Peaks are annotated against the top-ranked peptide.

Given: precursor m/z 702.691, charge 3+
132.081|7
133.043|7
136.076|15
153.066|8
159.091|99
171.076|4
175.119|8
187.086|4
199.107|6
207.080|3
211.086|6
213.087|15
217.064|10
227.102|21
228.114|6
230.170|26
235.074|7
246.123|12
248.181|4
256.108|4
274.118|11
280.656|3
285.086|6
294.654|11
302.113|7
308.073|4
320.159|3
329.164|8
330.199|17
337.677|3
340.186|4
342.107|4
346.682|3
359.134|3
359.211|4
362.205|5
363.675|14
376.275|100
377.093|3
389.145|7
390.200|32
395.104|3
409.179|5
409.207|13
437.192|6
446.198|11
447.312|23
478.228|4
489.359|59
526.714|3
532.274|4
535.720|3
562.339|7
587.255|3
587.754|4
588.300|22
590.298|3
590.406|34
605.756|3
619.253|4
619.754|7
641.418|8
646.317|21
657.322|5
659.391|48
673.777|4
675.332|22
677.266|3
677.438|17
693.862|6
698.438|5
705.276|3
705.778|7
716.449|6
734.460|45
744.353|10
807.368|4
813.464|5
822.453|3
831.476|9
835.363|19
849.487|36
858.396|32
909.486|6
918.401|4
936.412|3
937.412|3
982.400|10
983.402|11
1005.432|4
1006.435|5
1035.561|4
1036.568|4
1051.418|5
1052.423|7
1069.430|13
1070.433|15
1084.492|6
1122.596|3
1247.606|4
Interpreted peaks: y1 +K(+229.16) = 376.275, y2 +A = 447.312, y3 +D = 562.339, y4 +P = 659.391, y4 2+ = 330.199, y5 +Y = 822.453, y6 +S = 909.486, b3 +(+229.16)-AC(+57.02)A = 532.274, b4 +N = 646.317, b6 +PD = 858.396, b8 +PE = 1084.492, internal PEI = 340.186, imm C(cam) = 133.043, imm Y = 136.076, cleaved tag = 230.170
Putative IDs:
1. (+229.16)-AC(+57.02)ANPDPEISYPDAK(+229.16) (prob. 0.98)
Modified residues: a TMT 6/10/11-plex tag on the N-terminus, carbamidomethylation on C2 and a TMT 6/10/11-plex tag on K15
Chemical formula: C86[13C]8H146N20[15N]2O30S
Intensity explained: 27%
Backbone bonds with an ion: 10 of 14
Measured neutral mass: 2105.051 Da
Specificity: one end was not made by the enzyme

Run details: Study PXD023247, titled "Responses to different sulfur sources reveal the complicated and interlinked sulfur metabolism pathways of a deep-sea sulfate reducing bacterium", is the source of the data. This sample is of Oceanidesulfovibrio marinus origin. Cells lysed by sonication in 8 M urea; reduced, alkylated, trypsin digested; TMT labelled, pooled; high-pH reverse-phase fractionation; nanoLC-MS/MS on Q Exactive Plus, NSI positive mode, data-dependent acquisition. Experimental condition: run type: fraction series; strain: CS1; material: cells. Enzyme used for proteolysis: trypsin. Note that the data were acquired on Q Exactive Plus with HCD fragmentation.